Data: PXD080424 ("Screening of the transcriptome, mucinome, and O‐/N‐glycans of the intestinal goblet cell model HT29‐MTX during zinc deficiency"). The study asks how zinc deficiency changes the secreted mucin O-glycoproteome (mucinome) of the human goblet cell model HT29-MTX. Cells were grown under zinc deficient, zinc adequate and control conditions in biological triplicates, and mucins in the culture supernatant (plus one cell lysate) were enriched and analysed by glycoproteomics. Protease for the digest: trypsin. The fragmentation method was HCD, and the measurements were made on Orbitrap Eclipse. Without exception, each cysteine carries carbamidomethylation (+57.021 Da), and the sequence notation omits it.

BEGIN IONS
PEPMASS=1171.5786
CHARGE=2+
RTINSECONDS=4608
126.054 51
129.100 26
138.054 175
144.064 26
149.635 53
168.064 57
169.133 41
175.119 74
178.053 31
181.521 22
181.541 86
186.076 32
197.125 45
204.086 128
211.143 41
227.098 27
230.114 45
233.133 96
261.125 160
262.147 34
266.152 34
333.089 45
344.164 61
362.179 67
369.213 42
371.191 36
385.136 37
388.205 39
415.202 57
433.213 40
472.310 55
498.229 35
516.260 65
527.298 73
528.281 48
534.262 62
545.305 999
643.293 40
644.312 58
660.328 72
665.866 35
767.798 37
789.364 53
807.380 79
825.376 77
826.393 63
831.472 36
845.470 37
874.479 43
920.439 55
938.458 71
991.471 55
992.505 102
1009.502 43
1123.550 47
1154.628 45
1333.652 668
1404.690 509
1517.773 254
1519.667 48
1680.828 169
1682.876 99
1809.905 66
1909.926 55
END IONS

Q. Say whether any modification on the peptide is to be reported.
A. Yes, it is modified: oxidation on M1.

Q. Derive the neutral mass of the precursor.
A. With 1.00728 as the proton mass, (m/z − 1.00728) × 2 = 2341.143 Da.

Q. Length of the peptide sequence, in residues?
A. It has 21 residues.

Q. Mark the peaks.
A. 175.12 [y1] | 262.15 [y2] | 545.31 [y5] | 660.33 [y6] | 1333.65 [y12] | 1404.69 [y13] | 1517.77 [y14] | 1680.83 [y15] | 1909.93 [y17] | 261.13 [b2] | 362.18 [b3] | 433.21 [b4] | 534.26 [b5] | 825.38 [b7] | 938.46 [b8] | 1009.50 [b9] | 527.30 [y5-H2O] | 528.28 [y5-NH3] | 643.29 [y6-NH3] | 344.16 [b3-H2O] | 369.21 [b4-CH4SO] | 415.20 [b4-H2O] | 644.31 [b6-H2O] | 807.38 [b7-H2O] | 920.44 [b8-H2O] | 233.13 [a2] | 211.14 [internal-PL] | 230.11 [internal-TQ] | 371.19 [internal-PSVS]

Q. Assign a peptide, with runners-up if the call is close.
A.
- M[Oxidation]LTATQYIAPLMANFDPSVSR (secure, 99%)

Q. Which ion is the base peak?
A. You are looking at y5 at m/z 545.305, which corresponds to the last 5 residues (PSVSR), charge 1+.

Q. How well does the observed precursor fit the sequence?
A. That is an error of -0.9 ppm, since the calculated m/z is 1171.5796.

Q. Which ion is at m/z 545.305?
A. The signal at m/z 545.305 corresponds to y5, namely the last 5 residues (PSVSR), charge 1+.